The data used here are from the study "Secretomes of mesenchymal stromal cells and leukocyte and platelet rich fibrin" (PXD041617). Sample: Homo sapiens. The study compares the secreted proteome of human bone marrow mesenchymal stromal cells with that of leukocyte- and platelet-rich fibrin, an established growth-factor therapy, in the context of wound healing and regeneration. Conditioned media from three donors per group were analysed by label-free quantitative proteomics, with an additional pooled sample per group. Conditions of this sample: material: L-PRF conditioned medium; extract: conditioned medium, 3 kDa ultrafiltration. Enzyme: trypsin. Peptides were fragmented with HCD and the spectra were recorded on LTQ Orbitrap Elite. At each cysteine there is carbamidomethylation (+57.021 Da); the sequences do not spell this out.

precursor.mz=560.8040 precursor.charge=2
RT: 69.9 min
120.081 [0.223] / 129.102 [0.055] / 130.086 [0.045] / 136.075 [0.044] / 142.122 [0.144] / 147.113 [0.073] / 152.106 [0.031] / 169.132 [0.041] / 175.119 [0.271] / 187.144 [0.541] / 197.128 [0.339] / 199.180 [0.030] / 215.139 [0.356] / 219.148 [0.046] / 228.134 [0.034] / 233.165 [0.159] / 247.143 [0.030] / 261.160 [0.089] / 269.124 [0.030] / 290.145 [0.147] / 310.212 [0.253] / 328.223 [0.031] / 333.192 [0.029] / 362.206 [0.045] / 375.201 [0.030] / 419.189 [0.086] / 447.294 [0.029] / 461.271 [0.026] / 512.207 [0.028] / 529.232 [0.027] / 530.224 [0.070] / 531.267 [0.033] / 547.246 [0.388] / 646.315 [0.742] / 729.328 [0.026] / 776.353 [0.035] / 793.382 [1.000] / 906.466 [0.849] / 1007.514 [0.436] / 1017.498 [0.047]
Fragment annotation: 120.081 -> imm(F) | 175.119 -> y1 | 187.144 -> a2 | 197.128 -> b2-H2O | 215.139 -> b2 | 219.148 -> internal FV-CO | 228.134 -> internal VQ | 233.165 -> internal LF-CO | 247.143 -> internal FV | 261.160 -> internal LF | 290.145 -> y2 | 310.212 -> b3-H2O | 328.223 -> b3 | 362.206 -> internal TLF | 375.201 -> internal FVQ | 419.189 -> y3 | 529.232 -> y4-H2O | 530.224 -> y4-NH3 | 547.246 -> y4 | 646.315 -> y5 | 776.353 -> y6-NH3 | 793.382 -> y6 | 906.466 -> y7 | 1007.514 -> y8
Assignment: ITLFVQEDR
Estimated confidence: 99%
Calculated mass: 1119.5924 Da
Intensity explained: 90%
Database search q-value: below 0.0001
Peptide ends: one end was not made by the enzyme